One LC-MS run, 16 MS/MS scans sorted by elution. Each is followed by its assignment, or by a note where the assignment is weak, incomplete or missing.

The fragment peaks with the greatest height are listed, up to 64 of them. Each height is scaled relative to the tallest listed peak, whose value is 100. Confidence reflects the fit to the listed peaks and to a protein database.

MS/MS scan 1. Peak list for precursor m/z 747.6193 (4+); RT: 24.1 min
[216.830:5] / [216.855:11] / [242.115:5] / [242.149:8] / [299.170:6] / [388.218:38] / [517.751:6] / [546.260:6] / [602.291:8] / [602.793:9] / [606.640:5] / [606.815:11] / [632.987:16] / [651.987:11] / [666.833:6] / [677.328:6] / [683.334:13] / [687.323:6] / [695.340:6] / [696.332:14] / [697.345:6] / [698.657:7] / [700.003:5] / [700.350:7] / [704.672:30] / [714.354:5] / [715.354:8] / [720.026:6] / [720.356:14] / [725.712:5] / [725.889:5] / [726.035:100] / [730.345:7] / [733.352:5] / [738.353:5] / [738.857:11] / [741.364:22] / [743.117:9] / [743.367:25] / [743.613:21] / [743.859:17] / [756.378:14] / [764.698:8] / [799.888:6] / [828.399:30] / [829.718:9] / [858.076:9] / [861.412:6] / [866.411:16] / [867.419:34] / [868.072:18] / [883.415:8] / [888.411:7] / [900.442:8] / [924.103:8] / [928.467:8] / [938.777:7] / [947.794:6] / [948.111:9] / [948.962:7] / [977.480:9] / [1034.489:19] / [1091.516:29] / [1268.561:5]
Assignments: b3 at 242.115, internal P(+15.99)K at 242.149, internal GP(+15.99)K at 299.170, y4 at 388.218, b12^2 at 517.751, b13^2 at 546.260, b14^2 at 602.793, y13^2 at 606.815, y20^3 at 632.987, y21^3 at 651.987, b15^2 at 666.833, b23^3 at 687.323, b16^2 at 695.340, b17-17^2 at 730.345, b17^2 at 738.857, y8-17 at 741.364, precursor-18^4 at 743.117, precursor-17^4 at 743.367, precursor-17^4 M+1 at 743.613, precursor-17^4 M+2 at 743.859, y16^2 at 756.378, y17^2 at 799.888, y18^2 at 828.399, b28^3 at 829.718, b10 at 866.411, b29^3 at 867.419, b20^2 at 888.411, b31^3 at 924.103, y10 at 928.467, b32^3 at 947.794, y20^2 at 948.962, y21^2 at 977.480, b12 at 1034.489, b13 at 1091.516
Peptide: GPSGERGAPGPAGP(+15.99)KGSP(+15.99)GEAGRP(+15.99)GEAGLP(+15.99)GAK
Posterior probability: 0.35
Competing matches: none
Observed mass: 2986.448 Da

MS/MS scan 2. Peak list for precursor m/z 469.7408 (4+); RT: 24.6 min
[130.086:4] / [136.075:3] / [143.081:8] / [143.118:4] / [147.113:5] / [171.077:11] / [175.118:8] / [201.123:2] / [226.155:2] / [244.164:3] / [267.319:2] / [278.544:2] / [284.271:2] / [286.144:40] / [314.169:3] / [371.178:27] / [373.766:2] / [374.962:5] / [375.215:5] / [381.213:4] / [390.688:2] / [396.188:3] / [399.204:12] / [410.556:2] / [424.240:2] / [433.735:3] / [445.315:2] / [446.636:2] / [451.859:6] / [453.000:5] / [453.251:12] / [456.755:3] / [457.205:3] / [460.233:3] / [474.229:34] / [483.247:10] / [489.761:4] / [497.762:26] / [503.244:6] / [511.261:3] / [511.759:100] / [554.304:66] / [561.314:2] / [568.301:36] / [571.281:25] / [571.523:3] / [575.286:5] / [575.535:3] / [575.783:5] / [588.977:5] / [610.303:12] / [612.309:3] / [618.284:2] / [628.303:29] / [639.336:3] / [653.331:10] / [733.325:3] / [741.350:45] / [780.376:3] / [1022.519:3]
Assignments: internal P(+15.99)G-28 at 143.081, internal P(+15.99)G at 171.077, y1 at 175.118, y5^2 at 286.144, b6^2 at 314.169, y7^2 at 371.178, internal LP(+15.99)GP at 381.213, internal PGPSG at 396.188, b4-17 at 424.240, y4-17 at 457.205, y4 at 474.229, b10^2 at 483.247, b11-17^2 at 503.244, b11^2 at 511.759, b12^2 at 568.301, y5 at 571.281, b6-17 at 610.303, y6 at 628.303, b14^2 at 653.331, y7 at 741.350
Peptide: RGARGEPGPSGLP(+15.99)GPP(+15.99)GER
Posterior probability: 0.40
Competing matches: none
Observed mass: 1874.934 Da

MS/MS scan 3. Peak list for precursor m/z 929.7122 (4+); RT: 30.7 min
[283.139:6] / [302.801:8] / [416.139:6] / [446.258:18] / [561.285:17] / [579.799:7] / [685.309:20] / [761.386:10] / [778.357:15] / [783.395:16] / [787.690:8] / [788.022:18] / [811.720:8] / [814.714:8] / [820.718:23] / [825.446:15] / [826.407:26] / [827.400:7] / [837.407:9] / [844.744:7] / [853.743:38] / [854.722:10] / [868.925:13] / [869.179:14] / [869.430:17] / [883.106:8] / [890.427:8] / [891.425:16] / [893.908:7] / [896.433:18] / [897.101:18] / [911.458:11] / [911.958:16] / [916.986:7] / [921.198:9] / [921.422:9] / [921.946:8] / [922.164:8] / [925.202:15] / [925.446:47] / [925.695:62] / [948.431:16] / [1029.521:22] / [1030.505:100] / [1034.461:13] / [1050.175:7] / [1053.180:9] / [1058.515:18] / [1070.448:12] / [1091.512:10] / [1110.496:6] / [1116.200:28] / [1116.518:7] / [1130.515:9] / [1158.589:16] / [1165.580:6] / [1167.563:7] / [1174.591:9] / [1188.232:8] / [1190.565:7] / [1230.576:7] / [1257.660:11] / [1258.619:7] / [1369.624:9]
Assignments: b4 at 416.139, y4 at 446.258, y5 at 561.285, y11^2 at 579.799, y16^2 at 825.446, b8 at 826.407, precursor-18^4 at 925.202, precursor-17^4 at 925.446, precursor-17^4 M+1 at 925.695, b18^2 at 948.431, y10 at 1030.505, y11 at 1158.589, y23-17^2 at 1165.580, b35^3 at 1190.565, y12 at 1257.660, b13 at 1369.624
Peptide: EDGNKPGKEDGNKPGKEDGNGVHVVKPGDTVN(+0.98)DIAK
Posterior probability: 0.90
Competing matches: none
Share of listed intensity explained: 40%
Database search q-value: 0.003
Observed mass: 3714.820 Da

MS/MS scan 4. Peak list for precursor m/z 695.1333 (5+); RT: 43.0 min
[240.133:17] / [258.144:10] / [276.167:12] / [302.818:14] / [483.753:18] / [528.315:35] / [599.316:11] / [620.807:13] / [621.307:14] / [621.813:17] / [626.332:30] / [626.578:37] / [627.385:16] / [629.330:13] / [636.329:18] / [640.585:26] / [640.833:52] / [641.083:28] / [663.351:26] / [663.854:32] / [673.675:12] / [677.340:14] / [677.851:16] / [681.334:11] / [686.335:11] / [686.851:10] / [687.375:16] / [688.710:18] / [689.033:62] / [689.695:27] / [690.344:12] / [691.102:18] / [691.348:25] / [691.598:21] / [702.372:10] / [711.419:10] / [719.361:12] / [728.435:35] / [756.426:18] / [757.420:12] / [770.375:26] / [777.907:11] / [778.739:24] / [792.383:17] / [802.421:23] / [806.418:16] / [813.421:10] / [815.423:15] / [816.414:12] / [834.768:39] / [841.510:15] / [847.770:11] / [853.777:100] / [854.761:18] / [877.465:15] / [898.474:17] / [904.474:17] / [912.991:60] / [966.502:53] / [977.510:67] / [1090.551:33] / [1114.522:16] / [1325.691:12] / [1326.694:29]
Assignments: nothing assigned
Peptide: unassigned
Observed mass: 3470.630 Da

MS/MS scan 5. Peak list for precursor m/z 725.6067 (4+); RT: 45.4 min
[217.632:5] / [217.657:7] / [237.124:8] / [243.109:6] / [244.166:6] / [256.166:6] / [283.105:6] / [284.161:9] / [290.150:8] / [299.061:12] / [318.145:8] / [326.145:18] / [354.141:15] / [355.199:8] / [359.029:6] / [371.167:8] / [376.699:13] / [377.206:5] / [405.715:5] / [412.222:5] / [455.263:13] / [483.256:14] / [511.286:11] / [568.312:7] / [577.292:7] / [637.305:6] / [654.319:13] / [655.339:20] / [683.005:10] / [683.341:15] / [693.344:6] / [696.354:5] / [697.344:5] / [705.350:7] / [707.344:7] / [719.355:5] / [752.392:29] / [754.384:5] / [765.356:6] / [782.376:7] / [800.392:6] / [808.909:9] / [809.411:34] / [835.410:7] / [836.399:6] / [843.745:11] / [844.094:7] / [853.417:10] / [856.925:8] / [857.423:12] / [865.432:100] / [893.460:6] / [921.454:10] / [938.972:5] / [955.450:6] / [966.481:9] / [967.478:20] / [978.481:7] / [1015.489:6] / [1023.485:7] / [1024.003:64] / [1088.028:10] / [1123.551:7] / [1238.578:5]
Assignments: b3 at 243.109, y2 at 244.166, b4-17 at 283.105, y3-17 at 284.161, internal P(+15.99)GF at 318.145, b5-17 at 354.141, internal AP(+15.99)GI at 355.199, b5 at 371.167, y8^2 at 376.699, internal P(+15.99)GIAGA at 483.256, y5 at 511.286, y6 at 568.312, y19^3 at 577.292, b8 at 654.319, y7 at 655.339, y22^3 at 683.005, y22^3 M+1 at 683.341, b9-18 at 707.344, y8 at 752.392, a10 at 754.384, b10-17 at 765.356, b10 at 782.376, y18-17^2 at 800.392, y18^2 at 808.909, y9 at 809.411, b11-18 at 835.410, y28^3 at 843.745, b11 at 853.417, y19-17^2 at 856.925, y19-17^2 M+1 at 857.423, y19^2 at 865.432, y20^2 at 938.972, y21^2 at 967.478, y22-17^2 at 1015.489, b13 at 1023.485, y22^2 at 1024.003, y24^2 at 1088.028, y25^2 at 1123.551
Peptide: GANGAP(+15.99)GIAGAP(+15.99)GFP(+15.99)GARGPSGPQGPSGPP(+15.99)GPK
Posterior probability: 0.70
Competing matches: none
Observed mass: 2898.398 Da

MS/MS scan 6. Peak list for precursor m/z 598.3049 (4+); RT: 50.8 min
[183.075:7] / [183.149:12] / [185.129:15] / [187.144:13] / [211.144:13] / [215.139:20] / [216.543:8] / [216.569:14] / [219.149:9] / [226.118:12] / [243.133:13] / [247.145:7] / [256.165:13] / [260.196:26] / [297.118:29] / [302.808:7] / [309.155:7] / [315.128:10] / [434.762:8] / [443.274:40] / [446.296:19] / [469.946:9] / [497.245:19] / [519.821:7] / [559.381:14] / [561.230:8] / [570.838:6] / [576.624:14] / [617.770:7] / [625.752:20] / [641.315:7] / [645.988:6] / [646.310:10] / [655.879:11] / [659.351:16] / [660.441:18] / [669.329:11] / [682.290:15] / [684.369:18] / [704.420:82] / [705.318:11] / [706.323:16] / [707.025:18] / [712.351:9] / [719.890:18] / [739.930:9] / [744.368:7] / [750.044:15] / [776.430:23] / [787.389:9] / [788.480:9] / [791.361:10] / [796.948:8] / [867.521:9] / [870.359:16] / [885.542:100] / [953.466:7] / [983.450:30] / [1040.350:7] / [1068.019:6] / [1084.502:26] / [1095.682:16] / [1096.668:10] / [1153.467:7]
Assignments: y4-17^2 at 215.139, b3 at 256.165, y2 at 260.196, y8-17^2 at 434.762, y8^2 at 443.274, y4 at 446.296, y5 at 559.381, y17^3 at 712.351, y18^3 at 750.044, y7 at 788.480, y8-18 at 867.521, y8 at 885.542, y14^2 at 953.466, y17^2 at 1068.019, y10 at 1095.682
Peptide: AALASAHQC(+305.07)HPLPQTLSVLK
Posterior probability: 0.85
Competing matches: none
Share of listed intensity explained: 31%
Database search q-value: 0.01
Observed mass: 2389.190 Da

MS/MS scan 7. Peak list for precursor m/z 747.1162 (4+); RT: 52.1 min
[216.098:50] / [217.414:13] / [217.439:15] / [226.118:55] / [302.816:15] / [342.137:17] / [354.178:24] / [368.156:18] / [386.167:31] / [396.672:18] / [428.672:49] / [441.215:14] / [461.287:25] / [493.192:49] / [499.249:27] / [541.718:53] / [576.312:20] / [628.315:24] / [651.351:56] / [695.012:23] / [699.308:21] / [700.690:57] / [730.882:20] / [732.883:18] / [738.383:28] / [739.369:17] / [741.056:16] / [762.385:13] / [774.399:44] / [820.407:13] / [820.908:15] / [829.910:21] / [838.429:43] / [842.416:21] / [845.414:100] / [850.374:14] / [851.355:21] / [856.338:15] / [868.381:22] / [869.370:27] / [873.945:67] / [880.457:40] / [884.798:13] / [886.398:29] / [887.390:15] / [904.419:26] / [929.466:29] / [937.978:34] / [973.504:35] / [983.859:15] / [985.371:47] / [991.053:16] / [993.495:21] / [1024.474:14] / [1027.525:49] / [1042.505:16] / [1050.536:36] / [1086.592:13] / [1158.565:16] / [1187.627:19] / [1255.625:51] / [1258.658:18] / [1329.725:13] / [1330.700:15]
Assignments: b2 at 216.098, internal PQ at 226.118, internal PQQ at 354.178, b4-18 at 386.167, y3 at 461.287, b5-18 at 499.249, y4 at 576.312, internal PGDDWK at 699.308, y19^3 at 700.690, y13^2 at 730.882, y14^2 at 774.399, y15-17^2 at 829.910, y15^2 at 838.429, y7 at 845.414, b9-18 at 868.381, b9-17 at 869.370, y16^2 at 873.945, b9 at 886.398, y17-17^2 at 929.466, y17^2 at 937.978, y8 at 973.504, y18-17^2 at 993.495, y19^2 at 1050.536, y9 at 1086.592, y10 at 1187.627, y11 at 1258.658, y12 at 1329.725
Peptide: NTSTIN(-17.03)NGTPQQAQSMAATIKPGDDWKK
Posterior probability: 0.35
Competing matches: NTSTINN(-17.03)GTPQQAQSMAATIKPGDDWKK (prob. 0.35)
Observed mass: 2984.436 Da

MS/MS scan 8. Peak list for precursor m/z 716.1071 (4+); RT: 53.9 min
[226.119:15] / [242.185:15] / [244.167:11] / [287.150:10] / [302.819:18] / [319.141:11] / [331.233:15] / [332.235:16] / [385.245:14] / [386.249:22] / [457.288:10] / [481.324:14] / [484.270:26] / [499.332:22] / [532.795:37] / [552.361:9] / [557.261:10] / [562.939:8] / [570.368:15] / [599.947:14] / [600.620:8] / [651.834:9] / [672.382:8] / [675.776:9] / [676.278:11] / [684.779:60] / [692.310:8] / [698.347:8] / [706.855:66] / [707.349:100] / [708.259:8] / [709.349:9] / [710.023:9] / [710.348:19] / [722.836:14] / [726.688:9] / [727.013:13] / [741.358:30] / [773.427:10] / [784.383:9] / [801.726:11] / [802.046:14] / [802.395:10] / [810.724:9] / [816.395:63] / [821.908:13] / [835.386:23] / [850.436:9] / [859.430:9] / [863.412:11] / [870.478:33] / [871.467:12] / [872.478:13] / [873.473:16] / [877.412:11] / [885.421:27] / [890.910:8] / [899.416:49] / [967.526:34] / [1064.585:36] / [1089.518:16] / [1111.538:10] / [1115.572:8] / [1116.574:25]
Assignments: y9^2 at 484.270, y10^2 at 532.795, y6 at 672.382, b12^2 at 722.836, y7 at 773.427, b14^2 at 835.386, b15-98^2 at 850.436, y8 at 870.478, b15-17^2 at 890.910, b15^2 at 899.416, y9 at 967.526, y10 at 1064.585
Peptide: MLKPQPPQQTS(+79.97)QPQQPPPTQQAVAR
Posterior probability: 0.45
Competing matches: MLKPQPPQQT(+79.97)SQPQQPPPTQQAVAR (prob. 0.30)
Observed mass: 2860.399 Da

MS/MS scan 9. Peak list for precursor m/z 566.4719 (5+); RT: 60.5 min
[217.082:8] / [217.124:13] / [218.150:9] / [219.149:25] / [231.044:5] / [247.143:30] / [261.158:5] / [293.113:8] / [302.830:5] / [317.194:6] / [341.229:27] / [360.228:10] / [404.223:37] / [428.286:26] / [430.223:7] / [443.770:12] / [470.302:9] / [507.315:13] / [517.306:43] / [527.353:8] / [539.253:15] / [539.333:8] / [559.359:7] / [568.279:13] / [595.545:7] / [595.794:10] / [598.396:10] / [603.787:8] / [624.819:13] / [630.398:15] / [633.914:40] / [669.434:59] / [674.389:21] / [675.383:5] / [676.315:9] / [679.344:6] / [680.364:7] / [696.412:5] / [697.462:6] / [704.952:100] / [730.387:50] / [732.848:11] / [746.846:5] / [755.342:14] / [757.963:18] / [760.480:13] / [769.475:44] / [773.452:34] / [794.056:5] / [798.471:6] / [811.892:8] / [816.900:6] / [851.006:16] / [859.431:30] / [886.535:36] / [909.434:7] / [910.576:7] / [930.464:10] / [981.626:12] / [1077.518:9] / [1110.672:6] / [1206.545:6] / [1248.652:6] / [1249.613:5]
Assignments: y3 at 317.194, y4 at 404.223, y5 at 517.306, y9^2 at 603.787, y6 at 630.398, b14-17^2 at 746.846, b14^2 at 755.342, b15^2 at 811.892, y9 at 1206.545
Peptide: SASEPSLHRTQADELPAC(+305.07)LLSAAR
Posterior probability: 0.40
Competing matches: none
Observed mass: 2827.323 Da

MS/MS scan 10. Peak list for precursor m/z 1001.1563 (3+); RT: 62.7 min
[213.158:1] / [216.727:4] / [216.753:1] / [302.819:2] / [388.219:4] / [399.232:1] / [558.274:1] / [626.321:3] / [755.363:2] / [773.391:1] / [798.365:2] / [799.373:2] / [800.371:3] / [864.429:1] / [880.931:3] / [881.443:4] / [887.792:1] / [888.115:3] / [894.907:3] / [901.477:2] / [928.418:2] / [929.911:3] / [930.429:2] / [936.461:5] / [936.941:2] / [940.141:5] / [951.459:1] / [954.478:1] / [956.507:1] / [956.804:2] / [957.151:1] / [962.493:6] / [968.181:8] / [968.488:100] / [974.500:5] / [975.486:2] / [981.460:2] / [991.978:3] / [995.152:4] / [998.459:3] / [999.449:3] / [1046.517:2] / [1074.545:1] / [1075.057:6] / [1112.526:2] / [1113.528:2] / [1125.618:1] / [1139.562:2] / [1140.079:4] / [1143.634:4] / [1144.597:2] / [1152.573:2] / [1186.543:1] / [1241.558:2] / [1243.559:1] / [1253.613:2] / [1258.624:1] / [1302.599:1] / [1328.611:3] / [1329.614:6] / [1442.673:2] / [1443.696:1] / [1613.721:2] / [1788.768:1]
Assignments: b3 at 399.232, b6-98 at 626.321, b7-98 at 755.363, b16-98^2 at 880.931, y9 at 901.477, b16^2 at 929.911, precursor-98^3 at 968.488, y18-17^2 at 974.500, precursor-18^3 at 995.152, y20^2 at 1075.057, y11-18 at 1125.618, y21^2 at 1139.562, y11 at 1143.634, b21^2 at 1186.543, y12 at 1258.624, b12 at 1443.696
Peptide: IERS(+79.97)ASEPSLHRTQADELPACLLSAAR
Posterior probability: 0.40
Competing matches: IERSAS(+79.97)EPSLHRTQADELPACLLSAAR (prob. 0.40)
Observed mass: 3000.447 Da

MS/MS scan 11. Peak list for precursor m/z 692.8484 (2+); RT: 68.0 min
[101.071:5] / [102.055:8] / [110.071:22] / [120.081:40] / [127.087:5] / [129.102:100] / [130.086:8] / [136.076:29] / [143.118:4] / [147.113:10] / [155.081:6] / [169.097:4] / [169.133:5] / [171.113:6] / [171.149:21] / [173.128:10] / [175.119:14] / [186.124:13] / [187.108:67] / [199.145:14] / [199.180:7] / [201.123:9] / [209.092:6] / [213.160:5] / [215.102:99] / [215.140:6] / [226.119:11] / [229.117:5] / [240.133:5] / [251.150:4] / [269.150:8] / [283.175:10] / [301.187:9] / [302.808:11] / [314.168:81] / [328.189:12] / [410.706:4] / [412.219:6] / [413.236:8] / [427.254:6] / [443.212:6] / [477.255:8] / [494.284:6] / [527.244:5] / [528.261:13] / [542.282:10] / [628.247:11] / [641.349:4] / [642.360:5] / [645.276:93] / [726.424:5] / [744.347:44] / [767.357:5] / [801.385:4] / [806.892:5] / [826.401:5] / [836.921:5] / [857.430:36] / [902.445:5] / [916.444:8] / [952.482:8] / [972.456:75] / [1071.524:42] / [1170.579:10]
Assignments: imm(Y) at 136.076, internal VV-28 at 171.149, y1 at 175.119, a2 at 187.108, internal VV at 199.145, internal DL-28 at 201.123, internal LV at 213.160, b2 at 215.102, internal DL at 229.117, b3 at 314.168, internal VDL at 328.189, b4 at 413.236, internal VVDL at 427.254, y3-17 at 477.255, y3 at 494.284, b5 at 528.261, y4-17 at 628.247, b6 at 641.349, y4 at 645.276, y5 at 744.347, y6 at 857.430, y7 at 972.456, y8 at 1071.524
Peptide: DVVVDLVC(+47.98)YRR
Posterior probability: 0.90
Competing matches: none
Share of listed intensity explained: 63%
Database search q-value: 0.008
Observed mass: 1383.682 Da

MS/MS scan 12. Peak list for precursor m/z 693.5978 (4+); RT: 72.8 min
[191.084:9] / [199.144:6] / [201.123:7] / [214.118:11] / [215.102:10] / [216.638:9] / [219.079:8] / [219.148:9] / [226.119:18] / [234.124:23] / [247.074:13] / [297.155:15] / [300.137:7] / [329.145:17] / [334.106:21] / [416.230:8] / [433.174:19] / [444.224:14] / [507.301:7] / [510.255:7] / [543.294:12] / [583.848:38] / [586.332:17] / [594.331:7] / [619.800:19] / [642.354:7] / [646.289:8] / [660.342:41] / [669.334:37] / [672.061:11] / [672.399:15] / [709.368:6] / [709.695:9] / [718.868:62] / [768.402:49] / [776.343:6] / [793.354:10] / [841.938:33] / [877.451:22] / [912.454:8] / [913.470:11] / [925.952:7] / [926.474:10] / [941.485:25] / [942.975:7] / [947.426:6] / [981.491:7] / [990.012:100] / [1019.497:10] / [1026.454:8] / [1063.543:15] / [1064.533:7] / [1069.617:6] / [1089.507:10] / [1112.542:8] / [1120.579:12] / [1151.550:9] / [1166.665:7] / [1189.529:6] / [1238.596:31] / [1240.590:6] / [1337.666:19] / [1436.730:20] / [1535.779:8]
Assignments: internal SM-28 at 191.084, internal VV at 199.144, internal VN at 214.118, internal DV at 215.102, internal SM at 219.079, internal PGA at 226.119, internal MD at 247.074, internal PGAA at 297.155, b3-18 at 300.137, internal DVN at 329.145, internal SMD at 334.106, b4 at 433.174, internal PGAAF at 444.224, y4 at 507.301, internal PGAAFV at 543.294, y5 at 594.331, y11^2 at 619.800, b6 at 646.289, y19^3 at 660.342, y12^2 at 669.334, y20^3 at 709.368, y20^3 M+1 at 709.695, y13^2 at 718.868, y14^2 at 768.402, b7 at 793.354, y15^2 at 841.938, y16^2 at 877.451, y18^2 at 941.485, b9 at 947.426, y19-17^2 at 981.491, y19^2 at 990.012, y20^2 at 1063.543, b11 at 1089.507, y21^2 at 1120.579, y10 at 1151.550, y11 at 1238.596, y12 at 1337.666, y13 at 1436.730, y14 at 1535.779
Peptide: VSMDVNFPGAAFVVVSCKES(-18.01)QSGFRK
Posterior probability: 0.40
Competing matches: VSMDVNFPGAAFVVVSCKE(-18.01)SQSGFRK (prob. 0.25); VSMDVNFPGAAFVVVS(-18.01)CKESQSGFRK (prob. 0.20)
Observed mass: 2770.362 Da

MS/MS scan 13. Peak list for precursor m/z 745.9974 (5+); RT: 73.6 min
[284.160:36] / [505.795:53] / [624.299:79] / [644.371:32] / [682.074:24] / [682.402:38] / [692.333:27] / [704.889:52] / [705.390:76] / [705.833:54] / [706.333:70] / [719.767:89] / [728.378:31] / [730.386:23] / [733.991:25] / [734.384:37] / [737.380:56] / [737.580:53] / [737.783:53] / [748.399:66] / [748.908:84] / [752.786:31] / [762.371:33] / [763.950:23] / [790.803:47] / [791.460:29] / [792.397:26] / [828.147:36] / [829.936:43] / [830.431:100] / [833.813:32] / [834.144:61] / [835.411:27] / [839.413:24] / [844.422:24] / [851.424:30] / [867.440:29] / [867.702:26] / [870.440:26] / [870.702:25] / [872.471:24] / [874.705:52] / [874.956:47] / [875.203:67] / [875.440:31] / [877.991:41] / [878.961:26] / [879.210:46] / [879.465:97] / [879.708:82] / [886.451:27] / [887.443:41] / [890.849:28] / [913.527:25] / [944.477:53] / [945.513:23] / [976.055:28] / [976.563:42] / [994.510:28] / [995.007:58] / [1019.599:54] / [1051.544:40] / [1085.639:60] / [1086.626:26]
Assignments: b10^2 at 624.299, b11^2 at 705.833, b11^2 M+1 at 706.333, b12^2 at 762.371, y14^2 at 763.950, b13-17^2 at 835.411, b7 at 839.413, y16^2 at 877.991, y18^2 at 976.055, y18^2 M+1 at 976.563, y19^2 at 1019.599, y10 at 1085.639
Peptide: M(+15.99)HTRSPIFFNYLYSPVEVEALKPNVNVSSLKK picked at isotope +2
Posterior probability: 0.80
Competing matches: MHTRSP(+15.99)IFFNYLYSPVEVEALKPNVNVSSLKK picked at isotope +2 (prob. 0.05)
Observed mass: 3724.951 Da (M+2 peak)

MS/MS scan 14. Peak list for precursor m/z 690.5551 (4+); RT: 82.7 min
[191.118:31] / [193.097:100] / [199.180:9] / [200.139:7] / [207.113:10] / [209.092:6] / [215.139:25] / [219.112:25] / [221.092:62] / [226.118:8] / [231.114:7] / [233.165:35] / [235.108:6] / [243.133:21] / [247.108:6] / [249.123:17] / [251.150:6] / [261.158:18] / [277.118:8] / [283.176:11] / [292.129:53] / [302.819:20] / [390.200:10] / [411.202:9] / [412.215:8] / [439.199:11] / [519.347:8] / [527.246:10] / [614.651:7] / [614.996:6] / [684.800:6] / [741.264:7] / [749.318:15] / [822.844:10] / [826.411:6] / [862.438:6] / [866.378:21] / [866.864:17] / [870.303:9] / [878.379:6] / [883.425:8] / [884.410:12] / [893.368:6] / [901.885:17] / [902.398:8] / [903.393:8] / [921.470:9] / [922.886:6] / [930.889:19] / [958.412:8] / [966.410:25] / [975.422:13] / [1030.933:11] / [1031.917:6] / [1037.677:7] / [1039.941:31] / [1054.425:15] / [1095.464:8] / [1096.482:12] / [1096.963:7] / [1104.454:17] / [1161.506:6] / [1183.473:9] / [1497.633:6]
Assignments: internal AF-28 at 191.118, a2 at 193.097, internal AK at 200.139, internal YA-28 at 207.113, internal IE-28 at 215.139, internal AF at 219.112, b2 at 221.092, internal YA at 235.108, internal IE at 243.133, internal EF-28 at 249.123, y2 at 261.158, internal EF at 277.118, b3 at 292.129, internal FIE at 390.200, a4 at 411.202, b4 at 439.199, y11^2 at 749.318, y5 at 870.303, y13-18^2 at 878.379, y14^2 at 930.889, y15^2 at 966.410, y16-18^2 at 1030.933, y16^2 at 1039.941, y7 at 1054.425, y17-18^2 at 1095.464, y17^2 at 1104.454, y8 at 1183.473, y11 at 1497.633
Peptide: GYAFIEFASFEDAKEALNSC(+305.07)NK
Posterior probability: 0.85
Competing matches: none
Share of listed intensity explained: 63%
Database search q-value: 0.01
Observed mass: 2758.191 Da

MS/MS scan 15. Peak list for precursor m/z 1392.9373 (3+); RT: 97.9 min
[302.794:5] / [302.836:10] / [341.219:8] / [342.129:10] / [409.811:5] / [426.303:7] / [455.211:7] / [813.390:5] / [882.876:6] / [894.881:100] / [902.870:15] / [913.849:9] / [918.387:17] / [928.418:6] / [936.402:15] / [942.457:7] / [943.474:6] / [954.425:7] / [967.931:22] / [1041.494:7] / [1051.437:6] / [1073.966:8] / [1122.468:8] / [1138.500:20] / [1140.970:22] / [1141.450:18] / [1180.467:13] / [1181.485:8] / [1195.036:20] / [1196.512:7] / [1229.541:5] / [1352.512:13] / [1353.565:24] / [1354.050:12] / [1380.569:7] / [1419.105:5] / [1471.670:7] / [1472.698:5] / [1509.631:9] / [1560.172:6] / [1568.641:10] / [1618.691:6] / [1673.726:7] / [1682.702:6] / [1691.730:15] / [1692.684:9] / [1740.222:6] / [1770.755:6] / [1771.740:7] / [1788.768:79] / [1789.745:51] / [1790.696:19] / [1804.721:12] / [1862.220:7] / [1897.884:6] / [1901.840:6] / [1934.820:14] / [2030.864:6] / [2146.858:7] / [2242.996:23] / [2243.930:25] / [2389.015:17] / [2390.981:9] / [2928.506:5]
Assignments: b4 at 341.219, internal PDE at 342.129, internal PDEI at 455.211, b8 at 813.390, y16^2 at 894.881, y8-18 at 918.387, y8 at 936.402, b9 at 942.457, b10 at 1041.494, y9 at 1051.437, y10 at 1180.467, y12 at 1352.512, b13 at 1380.569, b14 at 1509.631, y29-17^2 at 1560.172, y29^2 at 1568.641, y15-18 at 1673.726, y31^2 at 1682.702, y15 at 1691.730, y32^2 at 1740.222, y16-18 at 1770.755, y16-17 at 1771.740, y16 at 1788.768, y33^2 at 1804.721, y34^2 at 1862.220, y17 at 1901.840, b19 at 1934.820, y18 at 2030.864, y20 at 2242.996, b23 at 2389.015
Peptide: LGLGIDEDEVTAEEPSAAVPDEIPPLEGDEDASRMEEVD plus a calcium ion in place of two protons (+37.947 Da), site not determined
Posterior probability: 0.40
Competing matches: none
Observed mass: 4175.790 Da

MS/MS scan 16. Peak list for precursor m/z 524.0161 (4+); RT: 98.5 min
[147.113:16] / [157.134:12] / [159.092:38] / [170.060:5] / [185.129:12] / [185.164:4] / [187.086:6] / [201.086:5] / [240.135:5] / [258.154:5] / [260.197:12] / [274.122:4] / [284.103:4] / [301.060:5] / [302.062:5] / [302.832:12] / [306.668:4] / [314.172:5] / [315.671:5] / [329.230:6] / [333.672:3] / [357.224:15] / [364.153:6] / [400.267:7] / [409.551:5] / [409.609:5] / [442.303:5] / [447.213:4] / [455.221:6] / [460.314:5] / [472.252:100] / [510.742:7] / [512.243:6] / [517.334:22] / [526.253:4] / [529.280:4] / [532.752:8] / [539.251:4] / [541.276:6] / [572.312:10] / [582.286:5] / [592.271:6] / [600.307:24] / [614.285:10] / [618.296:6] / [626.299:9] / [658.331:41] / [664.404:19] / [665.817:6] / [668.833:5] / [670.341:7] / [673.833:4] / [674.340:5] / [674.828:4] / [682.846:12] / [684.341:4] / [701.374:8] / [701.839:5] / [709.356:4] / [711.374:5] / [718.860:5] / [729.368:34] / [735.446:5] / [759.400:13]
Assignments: y1 at 147.113, internal AL-28 at 157.134, imm(W) at 159.092, internal AL at 185.129, b2 at 258.154, y2 at 260.197, a3 at 329.230, b3 at 357.224, y4-18 at 442.303, b4-17 at 455.221, y4 at 460.314, b4 at 472.252, y5 at 517.334, b10^2 at 614.285, y11^2 at 626.299, b5 at 658.331, y6 at 664.404, y12-17^2 at 674.340, y12^2 at 682.846, a6 at 701.374, y13-18^2 at 709.356, b6 at 729.368, y7 at 735.446
Peptide: RTVDWALAEYMAFGSLLK and a sodium ion in place of a proton (+21.982 Da), position not fixed by the fragments
Posterior probability: 0.90
Competing matches: none
Observed mass: 2092.035 Da

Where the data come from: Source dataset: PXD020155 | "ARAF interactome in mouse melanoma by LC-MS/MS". In terms of species, the sample is from Mus musculus. Conditions of this sample: strain: NRAS-mutated mouse melanoma cells; material: cultured melanoma cells; medium: HAM F-12 with 10% fetal bovine serum; extract: anti-ARAF immunoprecipitation, on-bead tryptic digest. The peptides come from proteins digested with trypsin. Note that the data were acquired on Q Exactive HF-X with HCD fragmentation.